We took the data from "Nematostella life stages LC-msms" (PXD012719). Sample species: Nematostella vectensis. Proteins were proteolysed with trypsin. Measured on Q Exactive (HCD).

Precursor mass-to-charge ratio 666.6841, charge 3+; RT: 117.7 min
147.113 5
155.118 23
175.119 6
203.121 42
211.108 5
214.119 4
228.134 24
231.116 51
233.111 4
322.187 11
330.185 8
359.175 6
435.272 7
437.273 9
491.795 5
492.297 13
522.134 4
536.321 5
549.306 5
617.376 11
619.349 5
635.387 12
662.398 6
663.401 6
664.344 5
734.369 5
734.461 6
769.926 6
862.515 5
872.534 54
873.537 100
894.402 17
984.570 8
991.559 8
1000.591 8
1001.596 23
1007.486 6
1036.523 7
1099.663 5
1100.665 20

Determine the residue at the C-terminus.
That is lysine (K).

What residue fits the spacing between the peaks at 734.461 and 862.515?
The peaks are 128.054 apart, matching glutamine (Q) with residue mass 128.059.

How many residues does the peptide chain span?
17 residues long.

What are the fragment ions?
mz,ion
147.113,y1
619.349,y5
734.369,y6
894.402,y7
1007.486,y8
322.187,b3
435.272,b4
536.321,b5
635.387,b6
734.461,b7
862.515,b8
991.559,b9
359.175,y6-NH3++
617.376,b6-H2O

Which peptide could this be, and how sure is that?
  LAHLTVVQELC(cam)DMDLLK (confident, 99%)

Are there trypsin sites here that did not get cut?
Missed sites: 0.

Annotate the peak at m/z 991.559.
For m/z 991.559, the assignment is b9: the first 9 residues (LAHLTVVQE), charge 1+.

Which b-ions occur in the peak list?
b3, b4, b5, b6, b7, b8 and b9.